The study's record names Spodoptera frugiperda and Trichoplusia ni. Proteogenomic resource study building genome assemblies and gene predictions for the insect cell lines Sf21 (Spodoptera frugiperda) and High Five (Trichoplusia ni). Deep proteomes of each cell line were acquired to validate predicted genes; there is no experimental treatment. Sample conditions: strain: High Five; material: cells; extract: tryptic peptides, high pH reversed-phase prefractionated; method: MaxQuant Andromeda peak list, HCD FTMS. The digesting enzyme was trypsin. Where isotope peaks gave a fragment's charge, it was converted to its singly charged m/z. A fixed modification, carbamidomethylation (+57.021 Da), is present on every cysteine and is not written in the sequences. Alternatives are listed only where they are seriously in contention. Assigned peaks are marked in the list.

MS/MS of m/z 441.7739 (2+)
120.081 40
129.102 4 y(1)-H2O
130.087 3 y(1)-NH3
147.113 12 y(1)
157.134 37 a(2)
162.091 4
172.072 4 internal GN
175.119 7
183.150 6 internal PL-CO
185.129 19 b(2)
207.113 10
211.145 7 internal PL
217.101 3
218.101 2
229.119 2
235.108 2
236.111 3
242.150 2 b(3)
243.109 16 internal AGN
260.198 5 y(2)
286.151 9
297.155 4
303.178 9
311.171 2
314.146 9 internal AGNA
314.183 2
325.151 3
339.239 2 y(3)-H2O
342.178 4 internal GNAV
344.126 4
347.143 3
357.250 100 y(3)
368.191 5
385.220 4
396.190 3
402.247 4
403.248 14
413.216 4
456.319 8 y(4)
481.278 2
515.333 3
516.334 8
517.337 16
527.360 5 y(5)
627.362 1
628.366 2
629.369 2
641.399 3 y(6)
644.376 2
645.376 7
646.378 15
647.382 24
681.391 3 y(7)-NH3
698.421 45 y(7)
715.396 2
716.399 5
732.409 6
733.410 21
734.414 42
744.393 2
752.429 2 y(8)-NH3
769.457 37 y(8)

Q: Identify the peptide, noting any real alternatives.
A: LAGNAVPLK
Conf.: almost certain, 99%
Other candidates: none close

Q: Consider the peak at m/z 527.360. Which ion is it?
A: The peak at m/z 527.360 belongs to y(5), i.e. the last 5 residues (AVPLK), charge 1+.

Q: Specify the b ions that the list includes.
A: b2 and b3.

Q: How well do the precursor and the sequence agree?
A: The calculated m/z equals 441.7740; accordingly, the error equals -0.2 ppm.